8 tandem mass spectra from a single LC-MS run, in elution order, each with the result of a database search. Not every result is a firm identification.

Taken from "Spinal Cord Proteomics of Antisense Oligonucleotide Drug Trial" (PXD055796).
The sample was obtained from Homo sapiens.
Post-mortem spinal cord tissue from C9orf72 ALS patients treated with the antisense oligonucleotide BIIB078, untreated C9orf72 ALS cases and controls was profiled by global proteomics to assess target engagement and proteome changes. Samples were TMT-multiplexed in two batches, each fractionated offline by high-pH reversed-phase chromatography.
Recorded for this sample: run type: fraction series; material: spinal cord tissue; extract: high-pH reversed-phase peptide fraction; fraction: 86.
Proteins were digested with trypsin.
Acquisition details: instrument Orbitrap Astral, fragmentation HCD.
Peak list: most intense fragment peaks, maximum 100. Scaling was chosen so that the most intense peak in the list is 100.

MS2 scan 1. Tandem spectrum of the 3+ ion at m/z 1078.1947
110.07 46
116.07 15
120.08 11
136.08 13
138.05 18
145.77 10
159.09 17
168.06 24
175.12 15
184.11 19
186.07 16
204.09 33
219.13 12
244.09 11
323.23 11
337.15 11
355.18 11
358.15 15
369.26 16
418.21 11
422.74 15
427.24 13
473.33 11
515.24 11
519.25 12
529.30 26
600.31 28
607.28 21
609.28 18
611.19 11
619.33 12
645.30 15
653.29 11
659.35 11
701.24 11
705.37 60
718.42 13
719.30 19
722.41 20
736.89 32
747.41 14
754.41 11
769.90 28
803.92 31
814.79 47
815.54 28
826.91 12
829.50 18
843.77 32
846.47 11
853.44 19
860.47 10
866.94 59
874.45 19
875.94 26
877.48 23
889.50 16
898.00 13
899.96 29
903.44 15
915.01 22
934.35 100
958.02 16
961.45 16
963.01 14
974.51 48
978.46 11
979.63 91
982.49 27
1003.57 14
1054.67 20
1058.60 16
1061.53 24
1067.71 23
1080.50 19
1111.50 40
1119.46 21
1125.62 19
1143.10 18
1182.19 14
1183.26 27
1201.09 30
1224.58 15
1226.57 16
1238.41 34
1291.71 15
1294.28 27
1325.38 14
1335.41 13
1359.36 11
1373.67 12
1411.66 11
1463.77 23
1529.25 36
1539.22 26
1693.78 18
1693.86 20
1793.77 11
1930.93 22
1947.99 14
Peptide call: [TMTpro]-THDLTLASHEENPAWLPLYGSVC[Carbamidomethyl]C[Carbamidomethyl]R via the M+2 peak
Assignment confidence: medium
Observed mass: 3231.562 Da (M+2 peak)
Fragment assignments: 110.07 imm. H; 136.08 imm. Y; 175.12 y1; 705.37 b10++; 769.90 b11++; 826.91 b12++; 866.94 b13-NH3++; 1111.50 y9; 1125.62 b8-H2O; 1224.58 y10

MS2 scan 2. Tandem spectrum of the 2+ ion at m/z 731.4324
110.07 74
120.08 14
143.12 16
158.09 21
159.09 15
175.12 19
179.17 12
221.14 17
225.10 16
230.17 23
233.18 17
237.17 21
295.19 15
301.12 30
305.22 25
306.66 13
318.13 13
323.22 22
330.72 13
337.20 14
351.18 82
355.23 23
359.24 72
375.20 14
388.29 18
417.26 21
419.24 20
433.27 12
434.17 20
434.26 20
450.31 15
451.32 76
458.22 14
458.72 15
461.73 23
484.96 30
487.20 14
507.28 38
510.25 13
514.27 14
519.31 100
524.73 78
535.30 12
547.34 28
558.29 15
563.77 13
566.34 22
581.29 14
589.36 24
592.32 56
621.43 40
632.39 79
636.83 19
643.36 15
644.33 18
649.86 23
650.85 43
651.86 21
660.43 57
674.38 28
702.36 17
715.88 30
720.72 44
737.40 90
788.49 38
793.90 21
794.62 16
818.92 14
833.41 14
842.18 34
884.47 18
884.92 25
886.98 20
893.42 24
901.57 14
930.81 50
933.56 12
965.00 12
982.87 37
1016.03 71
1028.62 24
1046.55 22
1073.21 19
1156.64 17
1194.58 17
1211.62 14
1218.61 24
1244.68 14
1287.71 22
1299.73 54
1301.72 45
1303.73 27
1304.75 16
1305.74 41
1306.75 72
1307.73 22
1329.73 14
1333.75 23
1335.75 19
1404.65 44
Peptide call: [TMTpro]-EILQLSDALR
Assignment confidence: medium
Observed mass: 1460.850 Da
Fragment assignments: 158.09 y1-NH3; 175.12 y1; 359.24 y3; 434.26 b1; 547.34 b2; 660.43 b3; 674.38 y6; 788.49 b4; 901.57 b5; 1028.62 y9; 1156.64 b8-H2O

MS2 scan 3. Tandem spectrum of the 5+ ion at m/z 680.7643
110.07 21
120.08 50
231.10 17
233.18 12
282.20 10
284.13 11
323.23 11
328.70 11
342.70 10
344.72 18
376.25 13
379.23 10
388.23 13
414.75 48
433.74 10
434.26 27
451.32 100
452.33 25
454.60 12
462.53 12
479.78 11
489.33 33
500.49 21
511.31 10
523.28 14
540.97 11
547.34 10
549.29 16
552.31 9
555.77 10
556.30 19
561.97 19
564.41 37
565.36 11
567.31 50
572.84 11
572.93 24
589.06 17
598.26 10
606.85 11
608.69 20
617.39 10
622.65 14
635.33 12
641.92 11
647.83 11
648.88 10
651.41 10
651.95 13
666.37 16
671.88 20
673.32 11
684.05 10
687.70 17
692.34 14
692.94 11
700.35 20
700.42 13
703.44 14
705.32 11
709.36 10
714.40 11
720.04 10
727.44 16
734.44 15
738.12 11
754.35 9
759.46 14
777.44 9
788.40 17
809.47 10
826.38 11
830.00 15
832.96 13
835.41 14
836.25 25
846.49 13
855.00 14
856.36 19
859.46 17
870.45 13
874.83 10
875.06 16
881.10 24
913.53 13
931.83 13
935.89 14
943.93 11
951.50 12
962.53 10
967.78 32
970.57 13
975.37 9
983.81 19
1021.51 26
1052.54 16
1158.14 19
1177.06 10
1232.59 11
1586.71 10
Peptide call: [TMTpro]-ALQASALNAWRGQRDN[Deamidated]AGAATEEFIK[TMTpro] via the M+2 peak
Assignment confidence: low
Other contenders: [TMTpro]-ALQASALN[Deamidated]AWRGQRDNAGAATEEFIK[TMTpro] via the M+2 peak [very low]; [TMTpro]-ALQASALNAWRGQ[Deamidated]RDNAGAATEEFIK[TMTpro] via the M+2 peak [very low]; [TMTpro]-ALQASALNAWRGQRDNAGAATEEFIK[TMTpro] via the M+3 peak [very low]
Deamidation and a 13C precursor both add about 1 Da.
Observed mass: 3398.785 Da (M+2 peak)
Fragment assignments (first sequence): 120.08 imm. F; 376.25 b1; 451.32 y1; 489.33 b2; 564.41 y2; 606.85 y8++; 617.39 b3; 846.49 b6

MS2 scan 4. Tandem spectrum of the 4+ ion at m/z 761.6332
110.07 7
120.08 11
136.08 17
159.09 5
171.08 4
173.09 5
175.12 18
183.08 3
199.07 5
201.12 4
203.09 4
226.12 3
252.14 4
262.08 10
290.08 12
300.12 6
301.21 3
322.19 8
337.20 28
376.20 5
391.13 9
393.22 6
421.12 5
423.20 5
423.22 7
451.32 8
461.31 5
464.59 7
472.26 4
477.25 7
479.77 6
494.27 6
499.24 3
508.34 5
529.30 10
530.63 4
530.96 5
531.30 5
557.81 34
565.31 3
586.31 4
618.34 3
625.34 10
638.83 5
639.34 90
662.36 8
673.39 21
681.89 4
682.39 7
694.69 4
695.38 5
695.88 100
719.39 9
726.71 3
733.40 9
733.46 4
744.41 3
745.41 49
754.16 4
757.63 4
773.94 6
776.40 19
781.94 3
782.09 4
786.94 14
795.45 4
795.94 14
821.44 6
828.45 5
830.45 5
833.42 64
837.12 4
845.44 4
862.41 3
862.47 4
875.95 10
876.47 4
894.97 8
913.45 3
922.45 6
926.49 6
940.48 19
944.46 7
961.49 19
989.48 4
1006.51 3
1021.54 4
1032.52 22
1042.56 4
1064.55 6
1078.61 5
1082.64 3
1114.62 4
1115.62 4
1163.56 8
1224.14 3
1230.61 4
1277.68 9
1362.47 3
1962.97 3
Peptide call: [TMTpro]-RPN[Deamidated]GDIVGYLVTC[Carbamidomethyl]EMAQGGGPATAFR via the M+1 peak
Assignment confidence: fairly high
Molecular formula: C125[13C]7H209N35[15N]2O41S2
Bonds covered: 23 of 25
From protein: Integrin beta-4 (ITGB4, P16144)
Position in protein: 1666-1691
Observed mass: 3042.504 Da (M+1 peak)
Order not shown by the fragments: P2-N3, G4-D5
Fragment assignments: 120.08 imm. F; 136.08 imm. Y; 173.09 int AT; 175.12 y1; 201.12 int VT; 203.09 int MA; 226.12 int GPA; 262.08 int TC[Carbamidomethyl]; 290.08 int C[Carbamidomethyl]E; 322.19 y2; 337.20 b3++; 376.20 y3-NH3; 391.13 int TC[Carbamidomethyl]E; 393.22 y3; 421.12 int C[Carbamidomethyl]EM; 423.22 b5++; 461.31 b1; 477.25 y4-NH3; 479.77 b6++; 494.27 y4; 529.30 b7++; 557.81 b8++; 565.31 y5; 639.34 b9++; 662.36 y6; 673.39 b3; 695.88 b10++; 719.39 y7; 745.41 b11++; 776.40 y8; 786.94 b12-H2O++; 795.94 b12++; 833.42 y9; 845.44 b5; 875.95 b13++; 940.48 b14++; 944.46 y10-NH3; 961.49 y10; 1032.52 y11; 1114.62 b8; 1115.62 b8 M+1; 1163.56 y12; 1230.61 b21-H2O++; 1277.68 b9

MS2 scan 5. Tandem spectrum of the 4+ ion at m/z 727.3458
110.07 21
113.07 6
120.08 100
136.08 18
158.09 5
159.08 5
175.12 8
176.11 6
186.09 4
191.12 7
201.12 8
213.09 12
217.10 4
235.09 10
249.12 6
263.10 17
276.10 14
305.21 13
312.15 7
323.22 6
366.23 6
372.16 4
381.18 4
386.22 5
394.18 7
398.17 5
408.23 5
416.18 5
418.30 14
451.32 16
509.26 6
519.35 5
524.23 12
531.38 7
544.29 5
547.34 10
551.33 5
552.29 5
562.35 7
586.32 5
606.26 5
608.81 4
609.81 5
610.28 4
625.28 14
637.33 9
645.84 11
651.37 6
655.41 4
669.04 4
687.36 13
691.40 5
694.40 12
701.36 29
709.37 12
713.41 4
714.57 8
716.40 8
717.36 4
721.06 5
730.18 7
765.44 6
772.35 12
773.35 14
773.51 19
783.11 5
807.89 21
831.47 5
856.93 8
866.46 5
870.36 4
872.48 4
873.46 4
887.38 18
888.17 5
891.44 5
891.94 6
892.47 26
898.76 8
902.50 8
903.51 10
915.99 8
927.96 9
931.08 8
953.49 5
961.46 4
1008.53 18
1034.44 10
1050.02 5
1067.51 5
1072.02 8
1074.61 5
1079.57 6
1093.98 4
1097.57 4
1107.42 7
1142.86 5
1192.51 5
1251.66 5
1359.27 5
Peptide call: [TMTpro]-LEFAQDAHGQPDVSAFDFTSMMR via the M+2 peak
Assignment confidence: high
Molecular formula: C121[13C]7H191N31[15N]2O40S2
Bonds covered: 16 of 22
From protein: [F-actin]-monooxygenase MICAL1 (MICAL1, Q8TDZ2)
Position in protein: 349-371
Observed mass: 2905.354 Da (M+2 peak)
Order not shown by the fragments: Q5-D6, P11-V13, S14-A15, S20-M22
Fragment assignments: 110.07 imm. H; 120.08 imm. F; 158.09 y1-NH3; 175.12 y1; 305.21 tag ion; 312.15 int PDV; 394.18 int AHGQ; 418.30 b1; 519.35 a2; 524.23 y4; 547.34 b2; 608.81 b8++; 625.28 y5; 637.33 b9++; 694.40 b3; 701.36 b10++; 765.44 b4; 772.35 y6; 773.35 y6 M+1; 856.93 b13++; 870.36 y7-NH3; 887.38 y7; 891.44 b14-H2O++; 891.94 b14-NH3++; 1008.53 b6; 1034.44 y8; 1079.57 b7; 1192.51 y10

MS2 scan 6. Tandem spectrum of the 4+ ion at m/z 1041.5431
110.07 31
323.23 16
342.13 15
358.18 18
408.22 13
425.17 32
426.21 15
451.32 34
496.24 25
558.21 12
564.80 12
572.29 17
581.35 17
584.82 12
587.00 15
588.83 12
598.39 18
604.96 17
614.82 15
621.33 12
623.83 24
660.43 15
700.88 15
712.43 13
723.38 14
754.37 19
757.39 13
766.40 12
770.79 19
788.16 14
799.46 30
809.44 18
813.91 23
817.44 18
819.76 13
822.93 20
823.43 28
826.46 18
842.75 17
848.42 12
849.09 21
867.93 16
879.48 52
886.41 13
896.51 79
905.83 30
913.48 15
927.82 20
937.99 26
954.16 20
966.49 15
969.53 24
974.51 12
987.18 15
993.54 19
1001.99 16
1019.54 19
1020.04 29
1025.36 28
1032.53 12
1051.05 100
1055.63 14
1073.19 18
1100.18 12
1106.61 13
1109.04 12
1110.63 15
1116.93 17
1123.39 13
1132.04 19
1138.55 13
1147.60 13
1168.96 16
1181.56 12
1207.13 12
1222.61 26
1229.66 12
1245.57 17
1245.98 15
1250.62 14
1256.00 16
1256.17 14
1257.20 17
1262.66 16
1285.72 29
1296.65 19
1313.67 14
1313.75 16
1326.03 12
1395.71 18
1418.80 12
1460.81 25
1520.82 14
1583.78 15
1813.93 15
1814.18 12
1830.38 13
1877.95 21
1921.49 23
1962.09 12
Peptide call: [TMTpro]-K[TMTpro]GEFSGDDSLLDLDPEDTVFYVGGVPSNFK[TMTpro] via the M+3 peak
Assignment confidence: fairly high
Molecular formula: C170[13C]21H290N36[15N]6O60
Bonds covered: 11 of 29
From protein: Laminin subunit alpha-4 (LAMA4, Q16363)
Position in protein: 963-992
Observed mass: 4162.143 Da (M+3 peak)
Order not shown by the fragments: K1-S9, D12-L13, P15-T18, V19-V25
Fragment assignments: 342.13 int DPE; 451.32 y1; 581.35 y2-NH3; 598.39 y2; 712.43 y3; 757.39 b9-H2O++; 766.40 b9++; 799.46 y4; 809.44 y12++; 822.93 b10++; 823.43 b10++ M+1; 879.48 b11++; 896.51 y5; 993.54 b13++; 1051.05 b14++

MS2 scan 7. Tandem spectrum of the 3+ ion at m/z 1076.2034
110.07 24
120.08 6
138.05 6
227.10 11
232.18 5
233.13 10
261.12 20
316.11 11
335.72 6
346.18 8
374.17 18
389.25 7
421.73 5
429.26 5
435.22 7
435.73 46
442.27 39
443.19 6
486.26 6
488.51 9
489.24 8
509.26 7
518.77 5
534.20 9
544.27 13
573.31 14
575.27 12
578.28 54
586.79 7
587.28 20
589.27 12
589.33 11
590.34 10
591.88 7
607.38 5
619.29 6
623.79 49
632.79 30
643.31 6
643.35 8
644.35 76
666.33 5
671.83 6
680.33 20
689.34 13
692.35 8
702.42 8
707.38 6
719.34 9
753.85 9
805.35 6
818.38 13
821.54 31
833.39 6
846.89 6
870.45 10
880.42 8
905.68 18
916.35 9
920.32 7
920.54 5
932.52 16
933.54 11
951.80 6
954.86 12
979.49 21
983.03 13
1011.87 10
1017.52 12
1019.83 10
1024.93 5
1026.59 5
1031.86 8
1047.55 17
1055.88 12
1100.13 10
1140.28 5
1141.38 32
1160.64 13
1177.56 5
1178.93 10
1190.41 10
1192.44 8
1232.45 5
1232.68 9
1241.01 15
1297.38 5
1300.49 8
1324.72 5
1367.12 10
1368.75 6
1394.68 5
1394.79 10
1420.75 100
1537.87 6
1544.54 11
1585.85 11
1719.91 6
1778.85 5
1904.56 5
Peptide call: [TMTpro]-HMAPEFC[Carbamidomethyl]SLEEGLPYLDMVIAETLR via the M+1 peak
Assignment confidence: high
Molecular formula: C137[13C]7H226N32[15N]2O43S3
Bonds covered: 18 of 24
From protein: Thromboxane-A synthase (TBXAS1, P24557)
Position in protein: 378-402
Observed mass: 3225.588 Da (M+1 peak)
Order not shown by the fragments: P4-E5, P14-Y15, M18-V19, A21-E22, T23-R25
Fragment assignments: 110.07 imm. H; 120.08 imm. F; 227.10 int PE; 233.13 int PY-CO; 261.12 int PY; 316.11 int EEG; 374.17 int PEF; 389.25 y3; 435.73 b5++; 442.27 b1; 489.24 int PYLD; 509.26 b6++; 534.20 int PEFC[Carbamidomethyl]; 573.31 b2; 589.27 b7++; 589.33 y5; 623.79 b8-H2O++; 632.79 b8++; 644.35 b3; 680.33 b9-H2O++; 689.34 b9++; 702.42 y6; 719.34 int PYLDMV; 753.85 b10++; 818.38 b11++; 846.89 b12++; 870.45 b5; 932.52 y8; 1017.52 b6; 1047.55 y9; 1160.64 y10; 1177.56 b7; 1420.75 y12; 1719.91 y15

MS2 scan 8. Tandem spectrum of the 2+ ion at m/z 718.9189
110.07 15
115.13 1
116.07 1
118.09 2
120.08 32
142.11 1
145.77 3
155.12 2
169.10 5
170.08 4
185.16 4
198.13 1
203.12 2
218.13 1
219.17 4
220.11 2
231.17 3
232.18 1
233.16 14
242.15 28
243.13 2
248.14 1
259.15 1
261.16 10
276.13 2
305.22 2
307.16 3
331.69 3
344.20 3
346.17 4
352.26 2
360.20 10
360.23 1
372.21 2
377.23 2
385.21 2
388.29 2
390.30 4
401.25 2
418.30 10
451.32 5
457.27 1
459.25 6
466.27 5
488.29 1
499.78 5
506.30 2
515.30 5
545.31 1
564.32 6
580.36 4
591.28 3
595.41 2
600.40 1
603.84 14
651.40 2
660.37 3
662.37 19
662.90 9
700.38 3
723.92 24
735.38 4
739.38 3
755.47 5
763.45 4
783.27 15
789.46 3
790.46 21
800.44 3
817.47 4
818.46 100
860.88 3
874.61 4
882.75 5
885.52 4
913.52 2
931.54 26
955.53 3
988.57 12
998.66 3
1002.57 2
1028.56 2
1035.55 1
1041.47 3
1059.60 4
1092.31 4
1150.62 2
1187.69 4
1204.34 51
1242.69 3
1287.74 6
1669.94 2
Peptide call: [TMTpro]-IEDGVLQFLV
Assignment confidence: high
Molecular formula: C61[13C]7H110N12[15N]2O19
Bonds covered: 7 of 9
From protein: Collagen alpha-3(VI) chain (COL6A3, P12111)
Position in protein: 936-945
Observed mass: 1435.823 Da
Order not shown by the fragments: E2-D3, G4-V5
Fragment assignments: 118.09 y1; 120.08 imm. F; 231.17 y2; 305.22 tag ion; 360.23 y3-H2O; 385.21 int DGVL; 390.30 a1; 418.30 b1; 506.30 y4; 662.37 b3; 790.46 a5; 800.44 b5-H2O; 818.46 b5; 913.52 b6-H2O; 931.54 b6; 1059.60 b7